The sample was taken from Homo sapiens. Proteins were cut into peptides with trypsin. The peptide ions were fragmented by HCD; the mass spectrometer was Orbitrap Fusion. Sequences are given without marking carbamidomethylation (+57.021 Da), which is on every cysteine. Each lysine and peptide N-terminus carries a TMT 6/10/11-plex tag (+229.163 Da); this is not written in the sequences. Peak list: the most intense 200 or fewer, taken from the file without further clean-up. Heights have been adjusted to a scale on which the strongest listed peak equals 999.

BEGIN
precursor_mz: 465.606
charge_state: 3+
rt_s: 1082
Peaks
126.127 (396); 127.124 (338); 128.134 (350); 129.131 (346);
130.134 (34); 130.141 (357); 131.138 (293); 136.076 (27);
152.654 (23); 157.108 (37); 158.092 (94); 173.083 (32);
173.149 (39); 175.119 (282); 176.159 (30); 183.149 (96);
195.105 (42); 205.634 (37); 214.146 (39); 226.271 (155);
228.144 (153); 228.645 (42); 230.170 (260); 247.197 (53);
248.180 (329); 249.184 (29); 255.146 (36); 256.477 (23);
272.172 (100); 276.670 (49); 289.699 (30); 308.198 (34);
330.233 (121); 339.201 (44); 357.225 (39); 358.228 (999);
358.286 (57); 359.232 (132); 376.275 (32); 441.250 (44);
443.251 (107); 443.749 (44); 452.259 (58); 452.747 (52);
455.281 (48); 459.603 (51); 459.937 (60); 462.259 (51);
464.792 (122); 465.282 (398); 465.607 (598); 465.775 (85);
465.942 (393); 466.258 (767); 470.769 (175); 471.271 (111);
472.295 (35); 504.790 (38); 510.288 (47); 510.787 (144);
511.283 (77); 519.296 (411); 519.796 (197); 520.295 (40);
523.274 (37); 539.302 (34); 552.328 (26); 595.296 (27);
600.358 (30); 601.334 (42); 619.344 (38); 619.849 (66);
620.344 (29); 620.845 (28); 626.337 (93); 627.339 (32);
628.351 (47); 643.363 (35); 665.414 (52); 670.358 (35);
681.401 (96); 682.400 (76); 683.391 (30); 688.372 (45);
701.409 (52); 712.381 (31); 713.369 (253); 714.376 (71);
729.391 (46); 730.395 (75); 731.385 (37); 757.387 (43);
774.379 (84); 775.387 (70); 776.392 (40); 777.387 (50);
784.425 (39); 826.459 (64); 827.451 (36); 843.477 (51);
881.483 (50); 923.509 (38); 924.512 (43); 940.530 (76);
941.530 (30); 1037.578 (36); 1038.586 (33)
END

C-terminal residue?
Arginine, R.

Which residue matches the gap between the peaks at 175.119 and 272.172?
For a gap of 97.053, the match is proline (P), with residue mass 97.053.

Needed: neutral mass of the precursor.
1393.796 Da, from (m/z − 1.00728) × 3.

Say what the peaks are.
b1+ 358.228 | prec+++ 465.607 | y9++ 519.296 | reporter ion 126.127 | prec+++ isotope 465.942 | reporter ion 130.141 | reporter ion 128.134 | reporter ion 129.131 | reporter ion 127.124 | reporter ion 131.138 | y1+ 175.119 | whole tag 230.170 | y6-NH3+ 713.369 | y9++ isotope 519.796 | y8++ 470.769 | y9-NH3++ 510.787 | b1+ isotope 359.232 | a1+ 330.233 | y8++ isotope 471.271 | y2+ 272.172 | y1-NH3+ 158.092 | y5-NH3+ 626.337 | y9-NH3++ isotope 511.283 | y8+ 940.530 | y6+ 730.395 | y6-NH3+ isotope 714.376 | y7-NH3+ 826.459 | prec-H2O+++ isotope 459.937 | b4+ 665.414 | prec-H2O+++ 459.603 | y7+ 843.477 | y8-NH3++ 462.259 | b2+ 455.281 | y9-H2O++ 510.288 | y8-NH3+ isotope 924.512 | y9++ 2nd isotope 520.295 | y8-NH3+ 923.509 | y1-H2O+ 157.108 | y2-NH3+ 255.146 | y9+ 1037.578 | y5+ 643.363 | int(PPL) 308.198 | reporter ion 130.134 | y4-NH3+ 539.302 | y9+ isotope 1038.586 | y5-NH3+ isotope 627.339 | y6-H2O+ 712.381 | y8+ isotope 941.530 | b3+ 552.328

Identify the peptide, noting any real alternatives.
{"QPPLSSQRPR": "99%"}

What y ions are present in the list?
y1, y2, y5, y6, y7, y8 and y9.

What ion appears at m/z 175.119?
That peak, m/z 175.119, is y1+: the last residue (R), charge 1+.